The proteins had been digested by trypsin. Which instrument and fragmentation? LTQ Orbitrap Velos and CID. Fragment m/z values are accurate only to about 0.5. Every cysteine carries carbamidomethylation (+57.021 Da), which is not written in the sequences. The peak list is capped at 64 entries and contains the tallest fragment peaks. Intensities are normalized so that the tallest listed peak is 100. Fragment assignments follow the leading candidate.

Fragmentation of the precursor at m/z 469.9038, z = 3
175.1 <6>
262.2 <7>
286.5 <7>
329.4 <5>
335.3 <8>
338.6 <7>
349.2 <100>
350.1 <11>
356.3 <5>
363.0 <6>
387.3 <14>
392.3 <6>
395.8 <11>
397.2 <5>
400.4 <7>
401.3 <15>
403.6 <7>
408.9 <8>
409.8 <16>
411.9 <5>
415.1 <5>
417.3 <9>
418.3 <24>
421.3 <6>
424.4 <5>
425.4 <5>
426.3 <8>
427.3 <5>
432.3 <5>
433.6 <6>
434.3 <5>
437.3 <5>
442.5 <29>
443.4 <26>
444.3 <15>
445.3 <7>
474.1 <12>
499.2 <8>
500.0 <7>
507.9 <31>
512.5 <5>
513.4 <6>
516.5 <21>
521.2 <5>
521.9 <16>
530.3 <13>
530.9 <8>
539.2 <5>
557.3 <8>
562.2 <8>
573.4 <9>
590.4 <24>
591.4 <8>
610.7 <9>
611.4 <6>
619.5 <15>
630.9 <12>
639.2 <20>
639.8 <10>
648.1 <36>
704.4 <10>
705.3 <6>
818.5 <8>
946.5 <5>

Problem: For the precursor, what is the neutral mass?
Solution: Take the m/z, subtract 1.00728, multiply what remains by 3, and you get 1406.690 Da.

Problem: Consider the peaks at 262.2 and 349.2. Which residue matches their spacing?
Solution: The peaks are 87.0 apart, matching serine (S) with residue mass 87.0.

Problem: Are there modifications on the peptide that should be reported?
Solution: No modifications to list.

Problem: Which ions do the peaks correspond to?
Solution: 262.2 y2 +SR, 349.2 y3 +S, 590.4 y5 +QL, 619.5 y10²⁺, 648.1 y11²⁺ +G, 557.3 b5, 818.5 b7 +FN, 409.8 b7²⁺, 946.5 b8 +Q, 474.1 b8²⁺, 530.3 b9²⁺ +L, 417.3 y7-H2O²⁺, 704.4 y6 or b6, 350.1 y3+i, 591.4 y5+i

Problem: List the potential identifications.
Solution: LGDRDFNQLSSR (confidence 99%)